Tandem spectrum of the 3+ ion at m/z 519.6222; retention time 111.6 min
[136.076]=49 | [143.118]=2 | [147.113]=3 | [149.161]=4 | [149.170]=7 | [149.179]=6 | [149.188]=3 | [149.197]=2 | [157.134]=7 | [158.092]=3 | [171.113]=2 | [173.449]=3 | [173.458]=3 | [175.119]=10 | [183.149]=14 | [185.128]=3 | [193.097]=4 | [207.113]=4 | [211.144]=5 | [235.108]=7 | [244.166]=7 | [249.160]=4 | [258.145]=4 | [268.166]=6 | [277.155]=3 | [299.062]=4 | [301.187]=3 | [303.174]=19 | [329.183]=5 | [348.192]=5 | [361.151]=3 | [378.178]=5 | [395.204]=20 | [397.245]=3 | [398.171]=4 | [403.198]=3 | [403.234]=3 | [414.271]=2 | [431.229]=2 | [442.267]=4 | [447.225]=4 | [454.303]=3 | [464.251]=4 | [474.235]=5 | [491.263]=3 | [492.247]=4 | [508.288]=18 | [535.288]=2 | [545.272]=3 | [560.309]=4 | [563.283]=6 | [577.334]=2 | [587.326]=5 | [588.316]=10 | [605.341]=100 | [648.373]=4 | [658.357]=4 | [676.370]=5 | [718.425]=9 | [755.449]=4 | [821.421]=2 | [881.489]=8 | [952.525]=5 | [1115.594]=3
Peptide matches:
  LASGIYAYLPLGYR [99%]
Modified residues: none; Formula: C75H113N17O19; Monoisotopic mass: 1555.8399 Da; Mass error: +3.1 ppm; Bond coverage: 9 of 13; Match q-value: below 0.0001; From protein: Proline--tRNA ligase (proS, Q8RIE2); Position in protein: 35-48; Precursor neutral mass: 1555.845 Da; Order not shown by the fragments: L1-A2, S3-G4, Y6-A7, G12-Y13
Peak assignments: 136.08 imm Y | 143.12 internal GI-CO | 157.13 a(2) | 158.09 y(1)-NH3 | 171.11 internal GI | 175.12 y(1) | 183.15 internal LP-CO | 185.13 b(2) | 207.11 internal YA-CO | 211.14 internal LP | 235.11 internal YA | 244.17 a(3) | 249.16 internal IY-CO | 258.15 internal SGI | 268.17 internal PLG | 277.16 internal IY | 301.19 a(4) | 303.17 y(5)^2+ | 329.18 b(4) | 348.19 internal IYA | 378.18 y(3)-NH3 | 395.20 y(3) | 398.17 internal YAY | 414.27 a(5) | 431.23 internal PLGY | 442.27 b(5) | 491.26 y(4)-NH3 | 508.29 y(4) | 588.32 y(5)-NH3 | 648.37 a(7) | 658.36 b(7)-H2O | 676.37 b(7) | 718.43 y(6) | 821.42 b(8)-H2O | 881.49 y(7) | 1115.59 y(9)

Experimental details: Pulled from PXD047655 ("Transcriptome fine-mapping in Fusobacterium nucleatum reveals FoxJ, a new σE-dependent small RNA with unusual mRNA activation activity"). The sample was prepared from Fusobacterium nucleatum subsp. nucleatum ATCC 23726. Experimental condition: strain: ATCC 23726; material: cells; genome: NZ_CP028109.1. The peptides come from proteins digested with trypsin. Which instrument and fragmentation? Orbitrap Fusion and HCD.